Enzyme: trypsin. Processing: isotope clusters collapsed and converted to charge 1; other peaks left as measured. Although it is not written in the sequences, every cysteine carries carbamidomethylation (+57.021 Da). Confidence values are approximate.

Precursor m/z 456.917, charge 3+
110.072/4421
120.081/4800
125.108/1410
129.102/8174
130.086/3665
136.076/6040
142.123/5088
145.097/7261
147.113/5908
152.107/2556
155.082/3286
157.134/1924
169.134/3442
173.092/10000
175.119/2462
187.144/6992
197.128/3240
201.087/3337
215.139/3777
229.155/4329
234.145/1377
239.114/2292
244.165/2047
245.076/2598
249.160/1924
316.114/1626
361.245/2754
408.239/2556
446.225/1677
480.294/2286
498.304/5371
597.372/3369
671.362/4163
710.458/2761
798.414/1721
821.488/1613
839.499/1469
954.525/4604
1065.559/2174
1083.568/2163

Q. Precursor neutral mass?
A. 1367.729 Da = 3 × (m/z − 1.00728).

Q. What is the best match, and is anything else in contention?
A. LTAEDELVHTIK - 99%

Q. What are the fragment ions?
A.
- Imm-H, 110.072
- y1-H2O, 129.102
- y1-NH3, 130.086
- y1, 147.113
- a2, 187.144
- b2-H2O, 197.128
- b2, 215.139
- internal AED, 316.114
- y3, 361.245
- y4-H2O, 480.294
- y4, 498.304
- y5, 597.372
- y6, 710.458
- y7-H2O, 821.488
- y7, 839.499
- y8, 954.525
- y9-H2O, 1065.559
- y9, 1083.568

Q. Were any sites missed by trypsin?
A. Count: 0.

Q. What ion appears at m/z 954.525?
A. The m/z 954.525 peak is y8, meaning the last 8 residues (DELVHTIK), charge 1+.

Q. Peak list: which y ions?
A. y1, y3, y4, y5, y6, y7, y8 and y9.